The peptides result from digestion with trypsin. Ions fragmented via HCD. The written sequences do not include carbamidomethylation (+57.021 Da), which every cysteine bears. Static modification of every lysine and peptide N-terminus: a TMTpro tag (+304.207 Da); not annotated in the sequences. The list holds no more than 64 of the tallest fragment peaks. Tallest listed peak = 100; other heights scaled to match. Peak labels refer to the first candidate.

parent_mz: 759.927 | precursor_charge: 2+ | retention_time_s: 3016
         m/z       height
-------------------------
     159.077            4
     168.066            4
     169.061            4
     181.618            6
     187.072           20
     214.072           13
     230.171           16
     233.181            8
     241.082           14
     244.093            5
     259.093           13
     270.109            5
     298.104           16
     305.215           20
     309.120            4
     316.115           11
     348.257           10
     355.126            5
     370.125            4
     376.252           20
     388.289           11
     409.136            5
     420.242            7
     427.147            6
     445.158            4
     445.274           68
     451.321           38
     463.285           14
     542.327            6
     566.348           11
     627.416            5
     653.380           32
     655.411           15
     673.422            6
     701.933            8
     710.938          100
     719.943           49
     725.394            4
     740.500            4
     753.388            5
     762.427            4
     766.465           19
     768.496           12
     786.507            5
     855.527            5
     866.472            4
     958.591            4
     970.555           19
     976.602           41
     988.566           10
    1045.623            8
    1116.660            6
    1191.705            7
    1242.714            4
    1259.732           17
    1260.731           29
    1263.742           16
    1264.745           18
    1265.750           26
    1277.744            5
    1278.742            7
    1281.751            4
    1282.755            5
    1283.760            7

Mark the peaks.
451.32 y1 +K, 566.35 y2 +D, 653.38 y3 +S, 766.47 y4 +L, 976.60 y6 +PL, 376.25 b1 +A, 753.39 b4 +S[+79.9663]PL, 866.47 b5 +L, 958.59 y6-H2O, 1045.62 y7-H3PO4, 445.27 b2-H3PO4, 542.33 b3-H3PO4, 655.41 b4-H3PO4, 768.50 b5-H3PO4, 855.53 b6-H3PO4, 970.56 b7-H3PO4, 348.26 a1, 725.39 a4, 710.94 precursor-H3PO4^2+, 305.22 cleaved tag

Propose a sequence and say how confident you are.
AS[+79.9663]PLLSDK
Confidence in the match: confident